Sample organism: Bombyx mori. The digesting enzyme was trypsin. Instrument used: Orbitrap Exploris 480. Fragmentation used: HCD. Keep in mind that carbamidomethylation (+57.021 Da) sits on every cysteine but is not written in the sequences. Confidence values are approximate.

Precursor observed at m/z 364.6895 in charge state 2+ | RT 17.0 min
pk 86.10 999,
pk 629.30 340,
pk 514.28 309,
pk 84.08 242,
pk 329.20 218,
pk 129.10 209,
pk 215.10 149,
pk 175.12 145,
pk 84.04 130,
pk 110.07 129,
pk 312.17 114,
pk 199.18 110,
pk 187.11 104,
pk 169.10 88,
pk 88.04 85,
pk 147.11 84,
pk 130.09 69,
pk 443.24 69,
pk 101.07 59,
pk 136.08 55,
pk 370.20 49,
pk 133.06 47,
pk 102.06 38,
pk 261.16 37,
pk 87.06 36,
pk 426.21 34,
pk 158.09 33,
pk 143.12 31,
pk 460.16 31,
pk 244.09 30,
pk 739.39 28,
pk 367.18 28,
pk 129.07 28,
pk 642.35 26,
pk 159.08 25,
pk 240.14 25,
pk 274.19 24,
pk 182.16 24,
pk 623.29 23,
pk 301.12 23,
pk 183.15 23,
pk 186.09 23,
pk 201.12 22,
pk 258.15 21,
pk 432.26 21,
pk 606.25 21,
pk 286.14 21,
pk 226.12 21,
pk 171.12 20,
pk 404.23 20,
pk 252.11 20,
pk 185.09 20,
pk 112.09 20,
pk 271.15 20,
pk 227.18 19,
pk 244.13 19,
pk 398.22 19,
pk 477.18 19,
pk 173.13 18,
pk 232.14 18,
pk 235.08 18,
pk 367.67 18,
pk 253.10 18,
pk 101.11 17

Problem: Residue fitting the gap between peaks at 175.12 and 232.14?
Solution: A gap of 57.02 fits glycine (G), residue mass 57.02.

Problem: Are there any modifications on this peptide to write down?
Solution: No reportable modification.

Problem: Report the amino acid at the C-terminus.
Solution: Arginine, written R.

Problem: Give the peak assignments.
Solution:
- y1, 175.12
- y2, 232.14
- y3, 329.20
- y4, 443.24
- y5, 514.28
- y6, 629.30
- b2, 215.10
- b3, 286.14
- y1-NH3, 158.09
- y3-NH3, 312.17
- y4-NH3, 426.21
- a2, 187.11
- a3, 258.15
- imm N, 87.06
- imm D, 88.04
- imm R-NH3, 112.09

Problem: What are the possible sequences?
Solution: VDANPGR
Probability correct: 99%

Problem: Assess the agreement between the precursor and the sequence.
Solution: The theoretical m/z is 364.6879, which gives an error of +4.3 ppm.